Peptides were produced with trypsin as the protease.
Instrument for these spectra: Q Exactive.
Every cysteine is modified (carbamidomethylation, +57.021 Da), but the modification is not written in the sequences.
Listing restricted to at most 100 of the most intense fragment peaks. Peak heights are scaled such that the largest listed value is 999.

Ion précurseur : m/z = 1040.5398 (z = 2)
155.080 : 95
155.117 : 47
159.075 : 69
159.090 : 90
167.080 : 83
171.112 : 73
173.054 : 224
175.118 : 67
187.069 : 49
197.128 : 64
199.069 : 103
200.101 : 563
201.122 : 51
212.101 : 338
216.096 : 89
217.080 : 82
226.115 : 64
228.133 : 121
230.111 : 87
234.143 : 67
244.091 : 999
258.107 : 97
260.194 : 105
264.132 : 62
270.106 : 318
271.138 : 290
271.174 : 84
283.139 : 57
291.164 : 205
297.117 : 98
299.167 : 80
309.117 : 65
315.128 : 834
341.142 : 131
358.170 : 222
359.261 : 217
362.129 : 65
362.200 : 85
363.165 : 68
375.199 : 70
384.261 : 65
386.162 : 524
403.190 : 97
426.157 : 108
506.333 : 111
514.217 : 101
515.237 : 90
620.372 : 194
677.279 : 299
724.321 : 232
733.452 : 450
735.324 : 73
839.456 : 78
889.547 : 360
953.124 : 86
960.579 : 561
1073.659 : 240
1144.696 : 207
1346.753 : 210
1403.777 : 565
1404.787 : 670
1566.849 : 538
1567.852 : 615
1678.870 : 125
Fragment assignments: 260.19 y2 +LK, 359.26 y3 +V, 506.33 y4 +F, 620.37 y5 +N, 733.45 y6 +L, 889.55 y8 +GV, 960.58 y9 +A, 1073.66 y10 +I, 1144.70 y11 +A, 1346.75 y13 +SD, 1403.78 y14 +G, 1566.85 y15 +Y, 173.05 b2 +DG, 244.09 b3 +A, 315.13 b4 +A, 386.16 b5 +A, 514.22 b6 +Q, 677.28 b7 +Y, 297.12 b4-H2O, 216.10 a3, 358.17 a5, 159.08 int(DA-CO), 187.07 int(DA), 200.10 int(AQ), 228.13 int(LN), 271.14 int(AAQ), 363.17 int(AQY), 375.20 int(LNF), 1404.79 y14 isotope, 1567.85 y15 isotope
Rank 1: DGAAAQYGSDAIAGVLNFVLK (99%)
PTMs: none | Molecular formula: C93H146N24O30 | Theoretical neutral mass: 2079.0637 Da | Mass error: +0.7 ppm | Observed mass: 2079.065 Da | Residues whose order the peaks leave open: D1-G2, S9-D10, G14-V15, L20-K21